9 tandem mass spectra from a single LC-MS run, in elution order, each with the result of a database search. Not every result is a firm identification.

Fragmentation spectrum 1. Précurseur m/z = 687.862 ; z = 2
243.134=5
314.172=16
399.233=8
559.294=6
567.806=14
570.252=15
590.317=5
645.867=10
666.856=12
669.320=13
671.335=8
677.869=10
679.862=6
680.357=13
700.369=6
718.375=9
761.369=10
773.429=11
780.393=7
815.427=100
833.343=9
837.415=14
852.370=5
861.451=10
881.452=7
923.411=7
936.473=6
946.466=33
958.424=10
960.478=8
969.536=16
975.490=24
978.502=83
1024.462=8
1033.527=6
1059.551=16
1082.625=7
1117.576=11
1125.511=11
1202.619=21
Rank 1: none found

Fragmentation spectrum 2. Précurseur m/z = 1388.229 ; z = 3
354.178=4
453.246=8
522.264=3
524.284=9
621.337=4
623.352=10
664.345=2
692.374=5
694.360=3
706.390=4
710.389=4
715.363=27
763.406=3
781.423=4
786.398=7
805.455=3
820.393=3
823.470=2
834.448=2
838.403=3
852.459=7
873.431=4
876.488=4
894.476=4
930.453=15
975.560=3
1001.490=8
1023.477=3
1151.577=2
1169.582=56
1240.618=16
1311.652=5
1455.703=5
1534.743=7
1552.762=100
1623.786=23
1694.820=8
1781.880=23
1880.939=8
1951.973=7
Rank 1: unknown
Seems to contain ions of: LASVPAGGAVAVSAAPGSAAPAAGSAPAAAEEK (2+), giving y(7) 715.363, y(8) 786.398, b(10) 823.470, y(9) 873.431, y(10) 930.453, y(11) 1001.490, y(13) 1169.582, y(14) 1240.618, y(15) 1311.652, y(17) 1455.703, y(18) 1552.762, y(22) 1880.939, y(23) 1951.973

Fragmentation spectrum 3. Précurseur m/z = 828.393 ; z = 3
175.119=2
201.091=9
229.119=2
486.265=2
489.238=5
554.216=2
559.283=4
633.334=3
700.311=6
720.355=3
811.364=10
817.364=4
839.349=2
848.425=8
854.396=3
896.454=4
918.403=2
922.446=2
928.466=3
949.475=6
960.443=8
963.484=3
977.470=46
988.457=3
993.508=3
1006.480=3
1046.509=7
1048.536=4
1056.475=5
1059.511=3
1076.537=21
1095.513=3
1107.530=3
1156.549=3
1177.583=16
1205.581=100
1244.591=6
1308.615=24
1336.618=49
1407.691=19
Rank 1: GVHDGLEPC(+57.02)LVMEANLGLSDGDGK
Est. probability: 0.25
Assigned peaks:
m/z 1046.509: y(11)
m/z 1095.513: y(21)(2+)
m/z 1177.583: b(11)
m/z 1308.615: b(12)
m/z 988.457: b(19)-17(2+)
Likely interfering peptide: SRLEFSQEVEMVEA (2+), giving b(4) 486.265, b(5) 633.334, b(7) 848.425, b(8) 977.470, b(9) 1076.537, b(10) 1205.581, b(11) 1336.618

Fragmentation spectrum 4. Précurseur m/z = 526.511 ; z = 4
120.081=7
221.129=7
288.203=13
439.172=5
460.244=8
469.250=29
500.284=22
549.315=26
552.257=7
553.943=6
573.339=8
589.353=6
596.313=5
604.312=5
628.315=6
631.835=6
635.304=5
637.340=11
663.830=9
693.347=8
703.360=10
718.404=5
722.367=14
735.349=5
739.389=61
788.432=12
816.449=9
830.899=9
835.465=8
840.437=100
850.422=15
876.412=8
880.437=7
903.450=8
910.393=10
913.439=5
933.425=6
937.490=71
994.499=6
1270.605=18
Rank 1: GGESIFGGKFEDEIHPDLR
Est. probability: 0.90
Calculated monoisotopic mass: 2102.0069 Da
Protein: Peptidyl-prolyl cis-trans isomerase (BN1205_017840, B9PHW7)
Assigned peaks:
m/z 288.203: y(2)
m/z 500.284: y(4)
m/z 637.340: y(5)
m/z 994.499: y(8)
m/z 1270.605: y(10)
m/z 553.943: y(14)(3+)
m/z 120.081: imm(F)

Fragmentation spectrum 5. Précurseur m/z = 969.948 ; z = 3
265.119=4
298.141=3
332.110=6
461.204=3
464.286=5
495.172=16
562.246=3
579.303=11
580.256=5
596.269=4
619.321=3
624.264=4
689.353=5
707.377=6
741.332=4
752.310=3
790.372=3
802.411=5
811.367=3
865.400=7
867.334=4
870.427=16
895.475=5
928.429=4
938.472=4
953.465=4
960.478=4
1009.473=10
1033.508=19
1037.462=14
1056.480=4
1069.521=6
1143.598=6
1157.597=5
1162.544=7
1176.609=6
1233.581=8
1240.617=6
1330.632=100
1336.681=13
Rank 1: not identified

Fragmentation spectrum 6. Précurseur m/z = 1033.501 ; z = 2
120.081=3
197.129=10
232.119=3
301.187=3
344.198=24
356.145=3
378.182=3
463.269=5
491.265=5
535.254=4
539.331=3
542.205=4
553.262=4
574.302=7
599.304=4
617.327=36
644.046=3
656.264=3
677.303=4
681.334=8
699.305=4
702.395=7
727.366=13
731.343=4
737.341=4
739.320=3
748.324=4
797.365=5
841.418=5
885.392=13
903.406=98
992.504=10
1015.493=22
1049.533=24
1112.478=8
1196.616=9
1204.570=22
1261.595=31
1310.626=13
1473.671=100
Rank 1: unknown

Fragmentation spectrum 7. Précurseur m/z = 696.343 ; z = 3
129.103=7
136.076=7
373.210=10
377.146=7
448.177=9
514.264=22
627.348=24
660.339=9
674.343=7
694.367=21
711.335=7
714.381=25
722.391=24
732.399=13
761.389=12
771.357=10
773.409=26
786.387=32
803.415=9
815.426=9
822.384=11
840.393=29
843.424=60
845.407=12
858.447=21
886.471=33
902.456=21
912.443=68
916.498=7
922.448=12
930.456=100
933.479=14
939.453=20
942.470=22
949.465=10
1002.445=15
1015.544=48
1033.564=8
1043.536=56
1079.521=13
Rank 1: KDSKQQQQEGNSSPAVNNK
Est. probability: 0.30
Assigned peaks:
m/z 930.456: y(9)
m/z 922.448: y(17)(2+)
m/z 843.424: b(7)
m/z 129.103: y(1)-18
m/z 912.443: y(9)-18

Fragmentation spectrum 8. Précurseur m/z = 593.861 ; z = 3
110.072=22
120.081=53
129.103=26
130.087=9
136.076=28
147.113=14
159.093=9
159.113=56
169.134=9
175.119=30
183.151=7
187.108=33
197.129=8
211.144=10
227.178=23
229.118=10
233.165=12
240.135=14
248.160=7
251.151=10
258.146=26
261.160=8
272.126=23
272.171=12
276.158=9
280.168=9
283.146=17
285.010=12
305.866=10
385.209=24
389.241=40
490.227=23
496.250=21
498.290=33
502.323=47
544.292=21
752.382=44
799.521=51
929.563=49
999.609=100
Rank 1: no reliable match

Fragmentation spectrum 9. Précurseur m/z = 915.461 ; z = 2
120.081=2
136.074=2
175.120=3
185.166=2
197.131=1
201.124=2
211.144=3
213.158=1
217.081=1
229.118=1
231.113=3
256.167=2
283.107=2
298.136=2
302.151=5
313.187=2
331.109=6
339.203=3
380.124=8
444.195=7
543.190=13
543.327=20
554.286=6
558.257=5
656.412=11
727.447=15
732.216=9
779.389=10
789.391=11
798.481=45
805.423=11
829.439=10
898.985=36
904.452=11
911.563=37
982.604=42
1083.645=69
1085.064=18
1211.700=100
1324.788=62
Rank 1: unassigned
Seems to contain ions of: FTALALQTALAALPSLAR (2+), giving y(1) 175.120, y(5) 543.327, y(6) 656.412, y(7) 727.447, y(8) 798.481, y(9) 911.563, y(10) 982.604, y(11) 1083.645, y(13) 1324.788

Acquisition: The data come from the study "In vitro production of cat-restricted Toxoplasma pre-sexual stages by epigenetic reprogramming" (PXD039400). Species in the dataset: Homo sapiens and Toxoplasma gondii RH. The study tests whether the transcription factors AP2XII-1 and AP2XI-2 repress merozoite genes in Toxoplasma tachyzoites. Human fibroblasts were infected with an RH strain in which both factors carry auxin-inducible degrons. The cells were treated with indole-3-acetic acid for 24, 32 or 48 h or mock-treated, and whole-proteome changes were measured in three biological replicates per condition. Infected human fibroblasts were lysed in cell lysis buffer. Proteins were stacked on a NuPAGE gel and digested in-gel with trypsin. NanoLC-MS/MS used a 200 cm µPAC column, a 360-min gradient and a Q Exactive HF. Recorded for this sample: strain: RH AP2XII-1 mAID / AP2XI-2 mAID; material: infected human foreskin fibroblast cells; genotype: AP2XII-1 and AP2XI-2 conditional double knockdown (auxin-inducible degron); treatment: indole-3-acetic acid (AP2 depletion); time: 48 h; medium: DMEM with 10% fetal bovine serum. Cleavage enzyme: trypsin. Mass spectrometer used: Q Exactive HF.